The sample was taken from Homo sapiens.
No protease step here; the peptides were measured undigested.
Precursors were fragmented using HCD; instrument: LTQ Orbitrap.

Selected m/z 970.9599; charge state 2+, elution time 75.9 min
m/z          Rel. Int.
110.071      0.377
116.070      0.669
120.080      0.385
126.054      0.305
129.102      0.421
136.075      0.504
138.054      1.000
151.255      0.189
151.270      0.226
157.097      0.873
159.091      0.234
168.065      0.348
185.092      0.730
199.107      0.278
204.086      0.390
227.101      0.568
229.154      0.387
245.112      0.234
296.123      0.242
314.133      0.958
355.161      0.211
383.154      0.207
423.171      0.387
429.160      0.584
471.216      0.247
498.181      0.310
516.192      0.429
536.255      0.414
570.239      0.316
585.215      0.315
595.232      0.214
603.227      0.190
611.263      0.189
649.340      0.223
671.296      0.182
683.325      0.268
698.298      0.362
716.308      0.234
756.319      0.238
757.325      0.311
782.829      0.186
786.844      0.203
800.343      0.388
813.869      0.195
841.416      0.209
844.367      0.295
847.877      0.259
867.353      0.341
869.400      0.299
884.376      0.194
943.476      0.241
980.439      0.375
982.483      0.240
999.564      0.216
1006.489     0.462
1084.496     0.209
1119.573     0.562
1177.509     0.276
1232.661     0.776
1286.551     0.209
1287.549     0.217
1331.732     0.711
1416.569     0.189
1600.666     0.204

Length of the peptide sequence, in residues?
17 residues long.

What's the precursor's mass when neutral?
Neutral mass: 1939.905 Da; formula: (m/z − 1.00728) × 2.

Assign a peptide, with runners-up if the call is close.
SPESDSIQWFHNGNLIP (confidence 99%)

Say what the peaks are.
imm H = 110.071, y1 = 116.070, imm F = 120.080, a2 = 157.097, imm W = 159.091, b2 = 185.092, y2 = 229.154, b3-H2O = 296.123, b3 = 314.133, b4-H2O = 383.154, int HNGN = 423.171, int PESD = 429.160, int WFH = 471.216, b5-H2O = 498.181, b5 = 516.192, b6-H2O = 585.215, b6 = 603.227, b7-H2O = 698.298, b7 = 716.308, b14^2+ = 800.343, b8 = 844.367, b15-H2O^2+ = 847.877, b10 = 1177.509

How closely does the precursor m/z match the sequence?
Calculation gives m/z 970.9605, hence an error of -0.6 ppm.

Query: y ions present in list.
y1 and y2.

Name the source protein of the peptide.
Low affinity immunoglobulin gamma Fc region receptor II-a (FCGR2A, P12318), residues 67 to 83; number of other genes with the same peptide: 2.

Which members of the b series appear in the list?
b2, b3, b5, b6, b7, b8, b10 and b14.